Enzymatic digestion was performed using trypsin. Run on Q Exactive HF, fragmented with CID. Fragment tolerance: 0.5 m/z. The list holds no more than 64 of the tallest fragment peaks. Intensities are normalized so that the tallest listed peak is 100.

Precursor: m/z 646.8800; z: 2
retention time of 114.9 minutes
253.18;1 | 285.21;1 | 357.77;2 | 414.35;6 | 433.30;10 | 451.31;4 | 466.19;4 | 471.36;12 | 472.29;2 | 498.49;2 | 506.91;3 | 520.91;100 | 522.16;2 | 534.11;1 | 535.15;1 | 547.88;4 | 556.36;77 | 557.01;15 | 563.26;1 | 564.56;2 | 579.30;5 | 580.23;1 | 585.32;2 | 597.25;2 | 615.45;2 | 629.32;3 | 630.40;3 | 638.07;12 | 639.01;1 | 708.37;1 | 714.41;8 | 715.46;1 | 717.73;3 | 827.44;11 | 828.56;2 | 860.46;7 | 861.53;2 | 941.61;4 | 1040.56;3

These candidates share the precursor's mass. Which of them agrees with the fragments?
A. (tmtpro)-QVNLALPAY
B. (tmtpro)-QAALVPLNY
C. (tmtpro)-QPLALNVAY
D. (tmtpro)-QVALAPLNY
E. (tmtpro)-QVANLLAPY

Selected: C, (tmtpro)-QPLALNVAY.

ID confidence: 99%
Assigned peaks:
mz,ion
433.30,b1
466.19,y4
579.30,y5
580.23,y5 13C
638.07,p-H2O++
714.41,b4
715.46,b4 13C
827.44,b5
828.56,b5 13C
860.46,y8
861.53,y8 13C
941.61,b6
1040.56,b7